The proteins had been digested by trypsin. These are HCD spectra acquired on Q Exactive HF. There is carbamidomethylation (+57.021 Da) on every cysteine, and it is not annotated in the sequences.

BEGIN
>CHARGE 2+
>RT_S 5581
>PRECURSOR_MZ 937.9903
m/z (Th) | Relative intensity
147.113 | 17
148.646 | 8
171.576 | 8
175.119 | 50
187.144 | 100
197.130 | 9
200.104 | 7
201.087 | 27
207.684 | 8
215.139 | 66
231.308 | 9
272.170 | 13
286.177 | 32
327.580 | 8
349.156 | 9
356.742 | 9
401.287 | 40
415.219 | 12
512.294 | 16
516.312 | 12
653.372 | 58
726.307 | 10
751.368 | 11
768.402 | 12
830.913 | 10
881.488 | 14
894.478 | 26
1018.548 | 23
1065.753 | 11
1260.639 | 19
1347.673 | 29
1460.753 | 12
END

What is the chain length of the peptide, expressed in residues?
Number of residues: 17.

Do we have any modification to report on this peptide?
No, none.

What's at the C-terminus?
R, arginine.

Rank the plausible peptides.
#1 TLAELSGGQHLDHDLIR 0.99

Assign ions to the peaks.
m/z 187.144: a2
m/z 215.139: b2
m/z 653.372: y5
m/z 175.119: y1
m/z 401.287: y3
m/z 286.177: b3
m/z 1347.673: y12
m/z 201.087: AE internal
m/z 1018.548: y8
m/z 1260.639: y11
m/z 881.488: y7
m/z 415.219: b4
m/z 516.312: y4
m/z 1460.753: y13
m/z 768.402: y6
m/z 751.368: y6-NH3
m/z 830.913: y15^2
m/z 197.130: b2-H2O

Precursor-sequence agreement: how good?
Calculated m/z: 937.9896; error: +0.8 ppm.

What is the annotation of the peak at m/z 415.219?
The annotation at m/z 415.219 is b4, which stands for the first 4 residues (TLAE), charge 1+.

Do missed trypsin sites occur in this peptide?
No missed cleavages.

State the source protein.
Intraflagellar transport protein 56 (DYF13, A8JA42), residues 245 to 261 (not unique: other genes encoding it, 1).